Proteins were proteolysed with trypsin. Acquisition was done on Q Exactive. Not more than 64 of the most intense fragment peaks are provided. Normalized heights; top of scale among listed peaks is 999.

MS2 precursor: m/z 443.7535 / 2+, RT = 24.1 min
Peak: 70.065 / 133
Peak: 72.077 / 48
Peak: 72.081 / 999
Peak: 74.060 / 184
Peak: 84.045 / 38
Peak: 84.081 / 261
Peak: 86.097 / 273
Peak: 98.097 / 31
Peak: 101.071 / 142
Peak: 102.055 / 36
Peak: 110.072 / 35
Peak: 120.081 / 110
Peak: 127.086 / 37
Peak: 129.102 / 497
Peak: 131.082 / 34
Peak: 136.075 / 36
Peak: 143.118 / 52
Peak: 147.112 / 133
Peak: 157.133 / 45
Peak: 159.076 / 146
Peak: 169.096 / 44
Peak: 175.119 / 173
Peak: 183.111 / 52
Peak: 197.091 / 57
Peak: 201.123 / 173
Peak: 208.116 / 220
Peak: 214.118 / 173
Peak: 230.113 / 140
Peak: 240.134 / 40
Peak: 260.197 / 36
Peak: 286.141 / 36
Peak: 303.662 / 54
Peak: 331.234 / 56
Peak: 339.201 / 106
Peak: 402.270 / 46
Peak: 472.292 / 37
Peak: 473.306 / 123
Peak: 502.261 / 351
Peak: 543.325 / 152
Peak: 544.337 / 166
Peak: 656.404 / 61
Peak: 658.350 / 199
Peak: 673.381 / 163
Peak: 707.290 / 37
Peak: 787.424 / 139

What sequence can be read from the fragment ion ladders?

The precursor has m/z 443.7535 and charge 2+, which gives a neutral mass of 885.492 Da.

Series: y; read from: C-terminus; start: water plus a proton (19.018):
y1 147.112: +128.094 = K
y2 260.197: +113.085 = L/I
y3 331.234: +71.037 = A
y4 402.270: +71.036 = A
y5 473.306: +71.036 = A
y6 544.337: +71.031 = A
y7 673.381: +129.044 = E
y8 787.424: +114.043 = N
What remains between the final y ion and the whole peptide (MH+)? 99.08 = V

The peptide in the match is VNEAAAALK, at 885.492 Da by calculation. Note that the steps do not separate L from I.

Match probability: 0.99
Identified fragments:
72.08 → imm. V
84.05 → imm. E-H2O
84.08 → imm. K-NH3
86.10 → imm. L/I
102.06 → imm. E
129.10 → y1-H2O
147.11 → y1
197.09 → b2-NH3
214.12 → b2
260.20 → y2
331.23 → y3
402.27 → y4
473.31 → y5
544.34 → y6
673.38 → y7
787.42 → y8